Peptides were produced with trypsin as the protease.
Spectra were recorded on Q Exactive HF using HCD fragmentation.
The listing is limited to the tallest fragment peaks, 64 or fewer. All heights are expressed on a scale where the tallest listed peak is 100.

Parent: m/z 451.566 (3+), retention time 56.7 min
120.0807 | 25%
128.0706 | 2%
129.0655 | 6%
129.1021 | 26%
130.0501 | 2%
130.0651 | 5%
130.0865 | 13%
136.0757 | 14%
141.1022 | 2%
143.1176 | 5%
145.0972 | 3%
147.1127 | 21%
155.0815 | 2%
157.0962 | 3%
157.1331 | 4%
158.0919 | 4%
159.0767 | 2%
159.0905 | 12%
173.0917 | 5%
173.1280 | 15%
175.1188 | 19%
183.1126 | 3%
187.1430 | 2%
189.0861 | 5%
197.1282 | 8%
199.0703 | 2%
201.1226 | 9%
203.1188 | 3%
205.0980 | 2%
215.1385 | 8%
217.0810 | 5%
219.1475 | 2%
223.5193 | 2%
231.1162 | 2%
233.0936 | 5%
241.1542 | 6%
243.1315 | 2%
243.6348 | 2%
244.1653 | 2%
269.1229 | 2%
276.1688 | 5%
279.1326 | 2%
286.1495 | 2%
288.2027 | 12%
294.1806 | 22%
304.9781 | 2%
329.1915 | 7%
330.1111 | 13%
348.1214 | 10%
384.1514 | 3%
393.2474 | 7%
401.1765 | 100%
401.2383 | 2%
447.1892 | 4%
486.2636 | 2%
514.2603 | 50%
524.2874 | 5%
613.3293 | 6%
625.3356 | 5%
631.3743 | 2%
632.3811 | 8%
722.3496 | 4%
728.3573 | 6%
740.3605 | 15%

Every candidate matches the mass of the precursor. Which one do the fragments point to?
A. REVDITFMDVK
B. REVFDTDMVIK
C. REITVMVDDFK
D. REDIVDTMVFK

Answer: D (REDIVDTMVFK). Per candidate, the matched b and y ions number 4 for A, 2 for B, 3 for C and 12 for D.

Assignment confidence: 99%
Fragment assignments: imm(F) at 120.08; y1-H2O at 129.10; y1-NH3 at 130.09; y1 at 147.11; internal DT-CO at 189.09; y3(2+) at 197.13; internal DT-H2O at 199.07; internal MV-CO at 203.12; internal TM-CO at 205.10; internal DT at 217.08; internal MV at 231.12; internal TM at 233.09; b2-NH3 at 269.12; y2-H2O at 276.17; b2 at 286.15; y2 at 294.18; internal DTM-H2O at 330.11; internal DTM at 348.12; b3-NH3 at 384.15; y3 at 393.25; b3 at 401.18; internal VDTM at 447.19; a4 at 486.26; b4 at 514.26; y4 at 524.29; b5 at 613.33; y5 at 625.34; y6-H2O at 722.35; b6 at 728.36; y6 at 740.36